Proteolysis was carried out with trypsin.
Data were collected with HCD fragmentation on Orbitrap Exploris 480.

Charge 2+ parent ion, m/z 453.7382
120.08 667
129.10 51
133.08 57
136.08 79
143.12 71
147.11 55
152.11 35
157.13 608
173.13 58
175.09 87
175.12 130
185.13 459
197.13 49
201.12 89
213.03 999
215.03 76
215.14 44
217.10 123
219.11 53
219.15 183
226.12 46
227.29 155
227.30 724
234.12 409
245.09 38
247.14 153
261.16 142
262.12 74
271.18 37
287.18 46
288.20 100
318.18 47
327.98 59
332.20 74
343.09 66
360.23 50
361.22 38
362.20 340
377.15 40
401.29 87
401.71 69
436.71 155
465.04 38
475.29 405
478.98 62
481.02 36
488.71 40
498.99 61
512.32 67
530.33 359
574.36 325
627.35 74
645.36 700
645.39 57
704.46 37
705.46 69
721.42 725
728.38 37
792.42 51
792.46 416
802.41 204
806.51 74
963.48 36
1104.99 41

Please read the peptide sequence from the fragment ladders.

The precursor ion at m/z 453.7382 carries charge 2+, so its neutral mass is 905.462 Da.

The y-ion series, read from the C-terminus, with a start of 19.018 (water plus a proton):
y1 175.12: +156.10 = R
y2 288.20: +113.08 = L/I
y3 401.29: +113.09 = L/I
y4 530.33: +129.04 = E
y5 645.36: +115.03 = D
y6 792.42: +147.06 = F
Delta mass, final y ion to intact peptide (MH+): 114.05 = N

We read the b series from the N-terminus, starting from a proton (1.007):
b2 262.12: +261.11 = a gap, perhaps F + N
b3 377.15: +115.03 = D

The match is the peptide NFDEILR. Its calculated mass is 905.461 Da. The steps do not tell L from I, so the letters chosen there are not shown by the ladders.

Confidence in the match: 0.99
Annotation:
ion	m/z
y1	175.12
y2	288.20
y3	401.29
y4	530.33
y5	645.36
y6	792.42
b2	262.12
b3	377.15
y2-NH3	271.18
y4-H2O	512.32
y5-H2O	627.35
b2-NH3	245.09
a2	234.12
immonium F	120.08